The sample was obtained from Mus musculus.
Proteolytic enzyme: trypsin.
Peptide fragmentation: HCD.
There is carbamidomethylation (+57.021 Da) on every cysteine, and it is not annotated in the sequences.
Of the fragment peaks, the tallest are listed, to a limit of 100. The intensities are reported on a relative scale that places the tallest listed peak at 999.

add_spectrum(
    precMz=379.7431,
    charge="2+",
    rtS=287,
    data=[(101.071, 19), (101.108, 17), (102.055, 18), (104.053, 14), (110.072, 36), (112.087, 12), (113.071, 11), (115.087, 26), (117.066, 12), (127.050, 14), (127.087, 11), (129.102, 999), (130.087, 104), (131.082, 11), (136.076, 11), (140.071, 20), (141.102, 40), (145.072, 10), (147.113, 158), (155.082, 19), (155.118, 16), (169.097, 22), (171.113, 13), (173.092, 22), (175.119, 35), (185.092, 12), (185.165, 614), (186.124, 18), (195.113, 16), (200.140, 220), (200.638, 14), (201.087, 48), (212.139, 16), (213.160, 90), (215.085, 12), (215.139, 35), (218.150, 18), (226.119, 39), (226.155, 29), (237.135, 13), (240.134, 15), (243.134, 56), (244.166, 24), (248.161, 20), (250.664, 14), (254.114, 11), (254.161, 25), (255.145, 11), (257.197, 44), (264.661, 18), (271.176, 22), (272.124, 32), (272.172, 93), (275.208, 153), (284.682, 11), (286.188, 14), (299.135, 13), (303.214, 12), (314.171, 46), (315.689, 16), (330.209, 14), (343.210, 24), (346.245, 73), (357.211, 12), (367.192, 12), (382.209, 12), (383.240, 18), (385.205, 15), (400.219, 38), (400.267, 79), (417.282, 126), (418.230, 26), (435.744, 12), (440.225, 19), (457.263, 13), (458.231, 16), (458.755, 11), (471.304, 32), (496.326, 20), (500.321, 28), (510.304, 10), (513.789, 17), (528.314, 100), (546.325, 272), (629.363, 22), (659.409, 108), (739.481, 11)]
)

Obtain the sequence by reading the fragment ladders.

From precursor m/z 379.7431 and charge 2+, the neutral mass comes to 757.472 Da.

y ions, from the C-terminus, starting at water plus a proton (19.018):
y1 147.113: +128.095 = K
y2 275.208: +128.095 = K
y3 346.245: +71.037 = A
y4 417.282: +71.037 = A
y5 546.325: +129.043 = E
y6 659.409: +113.084 = L/I
MH+ exceeds the last y ion by 99.07, corresponding to V

With a calculated mass of 757.470 Da, VIEAAKK is the matched peptide. Caveat: nothing in these steps tells L from I.

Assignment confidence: almost certain
Annotated peaks: {"129.102": "y1-H2O", "185.165": "a2", "546.325": "y5", "147.113": "y1", "275.208": "y2", "417.282": "y4", "659.409": "y6", "130.087": "y1-NH3", "528.314": "y5-H2O", "213.160": "b2", "346.245": "y3", "314.171": "internal IEA", "257.197": "y2-H2O", "400.219": "internal EAAK", "272.124": "internal EAA", "271.176": "internal AAK", "102.055": "immonium E", "264.661": "y5-H2O^2", "101.108": "immonium K", "330.209": "y6^2", "254.114": "internal EAA-H2O"}